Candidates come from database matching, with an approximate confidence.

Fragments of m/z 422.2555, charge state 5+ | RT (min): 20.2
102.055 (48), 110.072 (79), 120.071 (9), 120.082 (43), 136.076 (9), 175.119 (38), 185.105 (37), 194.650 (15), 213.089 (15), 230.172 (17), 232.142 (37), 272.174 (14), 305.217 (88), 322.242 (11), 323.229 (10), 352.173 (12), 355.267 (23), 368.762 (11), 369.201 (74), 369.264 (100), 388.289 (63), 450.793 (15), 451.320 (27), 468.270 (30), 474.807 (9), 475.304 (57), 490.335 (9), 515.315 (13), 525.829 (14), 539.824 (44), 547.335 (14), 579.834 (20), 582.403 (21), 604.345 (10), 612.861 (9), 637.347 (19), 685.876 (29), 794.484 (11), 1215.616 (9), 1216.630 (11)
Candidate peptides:
  [TMTpro]-K[TMTpro]PDEEK[TMTpro]VHGR [99%]
Chemical formula: C74[13C]21H158N20[15N]6O26
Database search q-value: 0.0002
Precursor neutral mass: 2106.241 Da
Interpreted peaks:
102.06 → E immonium
110.07 → H immonium
175.12 → y1
185.11 → y3++
213.09 → internal-PD
232.14 → y2
305.22 → whole tag
352.17 → y3-NH3
369.20 → y3
369.26 → b1++
450.79 → y5++
468.27 → y4
475.30 → b3++
515.32 → y6++
539.82 → b4++
547.34 → b6+++
579.83 → y7++
604.35 → b5++
637.35 → y8++
685.88 → y9++

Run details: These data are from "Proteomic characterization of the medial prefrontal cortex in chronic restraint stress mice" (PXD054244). The biological source of the sample is Mus musculus. The sample: material: medial prefrontal cortex. Proteolysis: trypsin. MS instrument: Orbitrap Fusion Lumos.